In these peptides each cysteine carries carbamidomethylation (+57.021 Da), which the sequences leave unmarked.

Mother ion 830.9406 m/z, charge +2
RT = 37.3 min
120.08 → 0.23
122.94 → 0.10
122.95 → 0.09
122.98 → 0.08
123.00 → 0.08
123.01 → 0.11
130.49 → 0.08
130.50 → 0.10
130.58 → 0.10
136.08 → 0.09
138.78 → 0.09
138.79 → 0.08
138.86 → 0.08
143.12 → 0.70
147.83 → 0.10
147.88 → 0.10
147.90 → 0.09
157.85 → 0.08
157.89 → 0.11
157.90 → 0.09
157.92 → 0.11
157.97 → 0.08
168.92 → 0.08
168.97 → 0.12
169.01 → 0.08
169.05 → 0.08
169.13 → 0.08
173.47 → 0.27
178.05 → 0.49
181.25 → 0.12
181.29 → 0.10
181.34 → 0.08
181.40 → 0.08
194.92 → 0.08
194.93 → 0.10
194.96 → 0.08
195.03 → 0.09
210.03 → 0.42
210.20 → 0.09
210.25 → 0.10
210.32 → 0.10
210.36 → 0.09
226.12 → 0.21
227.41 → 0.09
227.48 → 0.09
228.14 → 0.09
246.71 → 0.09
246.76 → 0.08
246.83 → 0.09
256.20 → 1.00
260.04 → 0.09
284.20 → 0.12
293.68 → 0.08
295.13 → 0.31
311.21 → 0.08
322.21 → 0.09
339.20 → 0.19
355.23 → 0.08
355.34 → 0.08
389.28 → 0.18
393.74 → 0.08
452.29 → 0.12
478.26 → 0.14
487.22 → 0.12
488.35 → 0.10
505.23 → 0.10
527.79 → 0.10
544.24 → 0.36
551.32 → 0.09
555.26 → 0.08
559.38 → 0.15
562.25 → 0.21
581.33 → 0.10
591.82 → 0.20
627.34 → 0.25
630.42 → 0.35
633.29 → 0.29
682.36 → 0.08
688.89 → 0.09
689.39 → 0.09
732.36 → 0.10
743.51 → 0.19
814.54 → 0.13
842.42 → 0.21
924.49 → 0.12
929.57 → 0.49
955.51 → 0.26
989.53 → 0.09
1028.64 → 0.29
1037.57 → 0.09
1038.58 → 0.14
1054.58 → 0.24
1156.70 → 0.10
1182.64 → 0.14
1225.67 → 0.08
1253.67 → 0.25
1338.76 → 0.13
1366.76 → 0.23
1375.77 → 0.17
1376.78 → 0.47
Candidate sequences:
1) MRPLSQEIVQALFE	0.75
Annotation: 295.13: y2+ | 955.51: b8+ | 1253.67: b11+ | 627.34: b11++ | 1054.58: b9+ | 120.08: imm(F) | 1366.76: b12+ | 842.42: b7+ | 591.82: b10++ | 478.26: b8++ | 1182.64: b10+ | 1338.76: a12+ | 527.79: b9++ | 1225.67: a11+

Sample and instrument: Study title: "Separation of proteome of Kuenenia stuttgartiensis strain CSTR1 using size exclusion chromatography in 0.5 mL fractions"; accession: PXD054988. Source species: Candidatus Kuenenia stuttgartensis. Sample conditions: run type: fraction series; strain: CSTR1; material: cell extract; extract: size exclusion fraction F3 (0.5 mL); fraction: F3. enzyme=trypsin. Mass spectrometer: Orbitrap Fusion. Fragmentation method: HCD.